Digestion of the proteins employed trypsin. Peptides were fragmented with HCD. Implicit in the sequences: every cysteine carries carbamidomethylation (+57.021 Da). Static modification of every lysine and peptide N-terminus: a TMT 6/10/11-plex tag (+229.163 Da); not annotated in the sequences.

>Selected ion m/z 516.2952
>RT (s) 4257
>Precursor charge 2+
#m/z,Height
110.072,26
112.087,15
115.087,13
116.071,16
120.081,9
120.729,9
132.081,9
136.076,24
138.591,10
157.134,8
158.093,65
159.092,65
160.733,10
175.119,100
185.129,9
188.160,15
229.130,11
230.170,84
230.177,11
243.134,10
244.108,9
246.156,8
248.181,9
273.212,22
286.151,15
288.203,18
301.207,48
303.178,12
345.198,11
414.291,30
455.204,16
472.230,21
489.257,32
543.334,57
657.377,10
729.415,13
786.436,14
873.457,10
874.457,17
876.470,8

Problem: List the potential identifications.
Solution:
#1 ALEWGAR	high, 99%

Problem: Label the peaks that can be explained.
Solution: {"Imm-R-NH3": 112.087, "y1-NH3": 158.093, "Imm-W": 159.092, "y1": 175.119, "y2-NH3": 229.130, "tag ion": 230.170, "int LE": 243.134, "int WG": 244.108, "y2": 246.156, "a1": 273.212, "y3-NH3": 286.151, "b1": 301.207, "y3": 303.178, "b2": 414.291, "y4-NH3": 472.230, "y4": 489.257, "b3": 543.334, "b4": 729.415, "b5": 786.436}

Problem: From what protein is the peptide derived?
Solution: rRNA N(6)-adenosine-methyltransferase Mettl5 (Mettl5, Q8MSW4), residues 170 to 176.

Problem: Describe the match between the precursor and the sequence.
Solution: Theoretical m/z = 516.2954, thus error = -0.4 ppm.